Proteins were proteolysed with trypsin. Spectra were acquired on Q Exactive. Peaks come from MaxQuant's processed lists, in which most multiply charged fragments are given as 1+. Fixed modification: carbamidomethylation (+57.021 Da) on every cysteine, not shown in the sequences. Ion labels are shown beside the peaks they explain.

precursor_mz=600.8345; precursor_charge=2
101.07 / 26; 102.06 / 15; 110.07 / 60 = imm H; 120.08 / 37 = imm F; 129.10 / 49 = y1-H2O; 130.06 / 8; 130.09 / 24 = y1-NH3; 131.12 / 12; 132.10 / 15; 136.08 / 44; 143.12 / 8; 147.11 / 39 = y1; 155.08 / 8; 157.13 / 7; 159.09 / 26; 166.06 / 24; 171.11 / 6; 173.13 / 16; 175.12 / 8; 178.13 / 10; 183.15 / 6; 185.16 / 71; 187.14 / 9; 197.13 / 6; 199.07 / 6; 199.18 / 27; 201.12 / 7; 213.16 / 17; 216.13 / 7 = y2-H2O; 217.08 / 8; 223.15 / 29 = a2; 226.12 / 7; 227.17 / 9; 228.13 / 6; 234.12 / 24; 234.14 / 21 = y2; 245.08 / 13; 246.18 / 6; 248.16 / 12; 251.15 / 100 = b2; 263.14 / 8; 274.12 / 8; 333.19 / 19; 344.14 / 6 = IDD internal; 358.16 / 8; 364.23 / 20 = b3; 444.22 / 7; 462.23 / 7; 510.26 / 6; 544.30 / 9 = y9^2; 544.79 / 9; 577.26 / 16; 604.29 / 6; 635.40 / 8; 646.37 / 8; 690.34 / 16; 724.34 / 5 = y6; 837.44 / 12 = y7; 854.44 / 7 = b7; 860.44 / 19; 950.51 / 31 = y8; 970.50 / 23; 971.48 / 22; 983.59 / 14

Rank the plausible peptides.
- LHLIDDFLSK	very high, 99%

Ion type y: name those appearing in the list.
y1, y2, y6, y7, y8 and y9.

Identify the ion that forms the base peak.
Ion b2 is the peak at m/z 251.15: the first 2 residues (LH), charge 1+.